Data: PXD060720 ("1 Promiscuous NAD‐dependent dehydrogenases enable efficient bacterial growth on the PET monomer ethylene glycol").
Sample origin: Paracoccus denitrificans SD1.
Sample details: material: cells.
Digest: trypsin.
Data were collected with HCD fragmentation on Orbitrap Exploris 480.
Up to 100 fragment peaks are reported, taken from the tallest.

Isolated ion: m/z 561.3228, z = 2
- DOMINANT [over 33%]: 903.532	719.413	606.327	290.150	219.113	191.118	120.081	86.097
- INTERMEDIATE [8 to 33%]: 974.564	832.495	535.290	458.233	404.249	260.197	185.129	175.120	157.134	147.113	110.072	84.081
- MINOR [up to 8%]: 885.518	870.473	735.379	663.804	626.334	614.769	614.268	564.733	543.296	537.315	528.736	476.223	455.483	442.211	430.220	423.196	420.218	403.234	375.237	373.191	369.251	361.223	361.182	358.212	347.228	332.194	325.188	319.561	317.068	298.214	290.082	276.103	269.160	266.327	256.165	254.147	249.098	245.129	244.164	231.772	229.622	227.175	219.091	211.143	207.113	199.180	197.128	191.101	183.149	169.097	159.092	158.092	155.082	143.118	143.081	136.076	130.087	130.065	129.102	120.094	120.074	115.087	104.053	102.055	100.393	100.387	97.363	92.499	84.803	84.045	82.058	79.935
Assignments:
* 147.113 = y1 +K
* 260.197 = y2 +L
* 347.228 = y3 +S
* 404.249 = y4 +G
* 535.290 = y5 +M
* 606.327 = y6 +A
* 719.413 = y7 +L
* 832.495 = y8 +L
* 903.532 = y9 +A
* 974.564 = y10 +A
* 219.113 = b2 +FA
* 290.150 = b3 +A
* 403.234 = b4 +L
* 129.102 = y1-H2O
* 130.087 = y1-NH3
* 885.518 = y9-H2O
* 191.118 = a2
* 375.237 = a4
* 115.087 = internal AA-CO
* 143.081 = internal AA
* 157.134 = internal AL-CO
* 185.129 = internal AL
* 199.180 = internal LL-CO
* 227.175 = internal LL
* 256.165 = internal AAL
* 276.103 = internal MGS
* 298.214 = internal ALL
* 369.251 = internal AALL
* 373.191 = internal LAMG
* 84.081 = imm(K-NH3)
* 86.097 = imm(L/I)
* 104.053 = imm(M)
* 120.081 = imm(F)
Putative peptide: FAALLAMGSLK - near certain
Formula: C52H88N12O13S
Explained intensity: 79%
Backbone bonds with an ion: 10 of 10
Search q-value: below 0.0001
Protein's organism: Paracoccus denitrificans
Residues whose order the peaks leave open: none